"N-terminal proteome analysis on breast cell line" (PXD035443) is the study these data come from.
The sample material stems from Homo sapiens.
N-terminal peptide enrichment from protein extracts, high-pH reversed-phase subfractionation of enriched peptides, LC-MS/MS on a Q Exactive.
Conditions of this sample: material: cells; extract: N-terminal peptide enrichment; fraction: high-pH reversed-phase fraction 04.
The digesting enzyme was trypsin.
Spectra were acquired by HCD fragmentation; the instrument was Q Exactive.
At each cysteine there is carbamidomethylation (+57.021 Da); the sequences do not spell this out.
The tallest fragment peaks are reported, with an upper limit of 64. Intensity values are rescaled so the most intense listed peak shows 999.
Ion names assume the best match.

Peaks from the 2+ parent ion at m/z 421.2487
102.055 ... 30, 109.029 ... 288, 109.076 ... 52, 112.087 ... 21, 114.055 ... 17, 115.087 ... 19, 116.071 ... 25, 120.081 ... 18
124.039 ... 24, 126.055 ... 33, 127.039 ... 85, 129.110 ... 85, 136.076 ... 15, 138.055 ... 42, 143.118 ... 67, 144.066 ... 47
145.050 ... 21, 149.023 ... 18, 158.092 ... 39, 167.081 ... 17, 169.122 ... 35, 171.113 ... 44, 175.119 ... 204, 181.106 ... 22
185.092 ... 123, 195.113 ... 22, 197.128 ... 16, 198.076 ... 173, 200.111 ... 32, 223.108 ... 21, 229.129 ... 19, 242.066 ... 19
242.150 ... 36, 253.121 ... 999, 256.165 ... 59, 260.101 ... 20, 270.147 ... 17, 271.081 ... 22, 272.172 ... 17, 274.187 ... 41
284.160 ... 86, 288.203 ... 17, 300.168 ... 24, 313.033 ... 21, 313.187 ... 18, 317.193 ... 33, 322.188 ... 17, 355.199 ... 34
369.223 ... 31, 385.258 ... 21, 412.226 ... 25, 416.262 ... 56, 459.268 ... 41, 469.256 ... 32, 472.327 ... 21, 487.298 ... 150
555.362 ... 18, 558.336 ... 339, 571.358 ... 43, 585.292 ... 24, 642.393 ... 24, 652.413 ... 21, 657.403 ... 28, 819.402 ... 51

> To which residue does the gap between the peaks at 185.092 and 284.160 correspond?
Observed difference: 99.068. Matching residue: valine (V). Residue mass: 99.068.

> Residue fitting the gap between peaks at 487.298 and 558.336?
The match is alanine (A): gap 71.038, residue mass 71.037.

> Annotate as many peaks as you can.
m/z 175.119: y1 +R
m/z 317.193: y3 +AA
m/z 416.262: y4 +V
m/z 487.298: y5 +A
m/z 558.336: y6 +A
m/z 657.403: y7 +V
m/z 114.055: b1 +[+42.0106]-A
m/z 185.092: b2 +A
m/z 284.160: b3 +V
m/z 355.199: b4 +A
m/z 158.092: y1-NH3
m/z 229.129: y2-NH3
m/z 300.168: y3-NH3
m/z 167.081: b2-H2O
m/z 256.165: a3
m/z 242.150: int(AVA)
m/z 313.187: int(AVAA)
m/z 112.087: immonium R-NH3

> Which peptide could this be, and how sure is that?
[+42.0106]-AAVAAVAAR (near certain)

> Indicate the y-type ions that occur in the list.
y1, y3, y4, y5, y6 and y7.

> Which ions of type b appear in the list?
b1, b2, b3 and b4.

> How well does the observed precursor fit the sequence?
The expected m/z is 421.2482, making the error +1.3 ppm.